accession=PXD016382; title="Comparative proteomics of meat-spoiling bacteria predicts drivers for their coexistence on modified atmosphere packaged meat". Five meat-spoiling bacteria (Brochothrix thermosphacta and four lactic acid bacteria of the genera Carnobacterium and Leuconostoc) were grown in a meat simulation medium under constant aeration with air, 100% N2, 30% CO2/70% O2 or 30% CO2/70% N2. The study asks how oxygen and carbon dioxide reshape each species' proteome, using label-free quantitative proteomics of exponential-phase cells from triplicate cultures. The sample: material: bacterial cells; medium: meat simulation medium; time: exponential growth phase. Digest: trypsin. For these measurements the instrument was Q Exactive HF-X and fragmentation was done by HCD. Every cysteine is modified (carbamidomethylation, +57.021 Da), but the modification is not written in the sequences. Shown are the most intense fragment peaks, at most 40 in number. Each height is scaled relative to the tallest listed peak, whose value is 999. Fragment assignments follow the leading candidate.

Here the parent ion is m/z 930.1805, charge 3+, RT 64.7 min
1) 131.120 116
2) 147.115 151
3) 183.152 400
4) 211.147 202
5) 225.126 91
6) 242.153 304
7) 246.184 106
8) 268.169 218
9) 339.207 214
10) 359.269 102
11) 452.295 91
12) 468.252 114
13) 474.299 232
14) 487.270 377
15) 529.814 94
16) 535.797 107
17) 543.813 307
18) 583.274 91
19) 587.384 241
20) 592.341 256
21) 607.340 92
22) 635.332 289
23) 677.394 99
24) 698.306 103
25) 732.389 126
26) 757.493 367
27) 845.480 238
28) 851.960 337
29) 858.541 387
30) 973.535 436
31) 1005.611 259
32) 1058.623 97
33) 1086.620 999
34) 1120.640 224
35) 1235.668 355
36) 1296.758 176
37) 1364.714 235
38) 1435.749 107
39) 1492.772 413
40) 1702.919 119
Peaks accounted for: {"147.115": "y1 +K", "246.184": "y2 +V", "359.269": "y3 +L", "474.299": "y4 +D", "587.384": "y5 +I", "757.493": "y7 +GI", "858.541": "y8 +T", "1005.611": "y9 +F", "1120.640": "y10 +D", "1235.668": "y11 +D", "1364.714": "y12 +E", "1435.749": "y13 +A", "1492.772": "y14 +G", "1702.919": "y16 +PI", "851.960": "y16++", "242.153": "b2 +LQ", "635.332": "b6", "732.389": "b7 +P", "845.480": "b8 +I", "973.535": "b9 +Q", "487.270": "b9++", "1086.620": "b10 +L", "543.813": "b10++", "592.341": "b11++ +P", "1296.758": "b12 +I", "677.394": "b13++ +G", "225.126": "b2-NH3", "607.340": "a6", "1058.623": "a10", "183.152": "internal PI-CO", "211.147": "internal PI", "268.169": "internal PIG", "339.207": "internal PIQ", "452.295": "internal PIQL", "468.252": "internal PIGAE"}
Rank 1: LQANAHPIQLPIGAEDDFTGIIDLVK, 99%
Calculated mass: 2787.4807 Da
Intensity explained: 94%
Precursor neutral mass: 2787.520 Da
Residues whose order the peaks leave open: L1-Q2, A3-H6, G20-I21